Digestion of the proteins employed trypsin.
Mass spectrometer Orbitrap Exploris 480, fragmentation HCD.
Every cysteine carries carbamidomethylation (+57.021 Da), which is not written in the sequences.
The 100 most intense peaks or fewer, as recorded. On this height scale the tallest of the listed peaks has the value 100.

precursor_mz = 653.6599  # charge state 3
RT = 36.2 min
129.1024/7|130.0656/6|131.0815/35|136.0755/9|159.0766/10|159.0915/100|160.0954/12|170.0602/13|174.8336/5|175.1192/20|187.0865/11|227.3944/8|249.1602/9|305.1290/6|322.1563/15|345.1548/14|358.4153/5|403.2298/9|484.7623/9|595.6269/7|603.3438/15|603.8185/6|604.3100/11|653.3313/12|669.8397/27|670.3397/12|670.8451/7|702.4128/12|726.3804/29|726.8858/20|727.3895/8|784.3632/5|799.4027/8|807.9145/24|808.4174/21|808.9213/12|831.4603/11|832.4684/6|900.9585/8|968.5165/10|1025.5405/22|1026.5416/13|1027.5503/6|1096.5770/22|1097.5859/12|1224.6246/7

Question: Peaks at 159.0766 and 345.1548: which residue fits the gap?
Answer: For a gap of 186.0782, the match is tryptophan (W), with residue mass 186.0793.

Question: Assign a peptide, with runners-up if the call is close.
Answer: SAWYLNQAGHEVTVIDR (0.99)

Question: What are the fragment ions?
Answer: 131.0815 (a2); 136.0755 (imm(Y)); 159.0766 (b2); 159.0915 (imm(W)); 160.0954 (imm(W) M+1); 175.1192 (y1); 345.1548 (b3); 403.2298 (y3); 484.7623 (y8^2+); 603.3438 (y5); 603.8185 (y11-H2O^2+); 604.3100 (y11-NH3^2+); 669.8397 (y12^2+); 670.3397 (y12^2+ M+1); 670.8451 (y12^2+ M+2); 702.4128 (y6); 726.3804 (y13^2+); 726.8858 (y13^2+ M+1); 727.3895 (y13^2+ M+2); 799.4027 (y14-NH3^2+); 807.9145 (y14^2+); 808.4174 (y14^2+ M+1); 808.9213 (y14^2+ M+2); 831.4603 (y7); 832.4684 (y7 M+1); 900.9585 (y15^2+); 968.5165 (y8); 1025.5405 (y9); 1026.5416 (y9 M+1); 1027.5503 (y9 M+2); 1096.5770 (y10); 1097.5859 (y10 M+1); 1224.6246 (y11)

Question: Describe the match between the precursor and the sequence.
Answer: Error in ppm: -3.4 (calculated m/z 653.6622).

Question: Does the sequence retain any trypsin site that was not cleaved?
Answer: None were missed.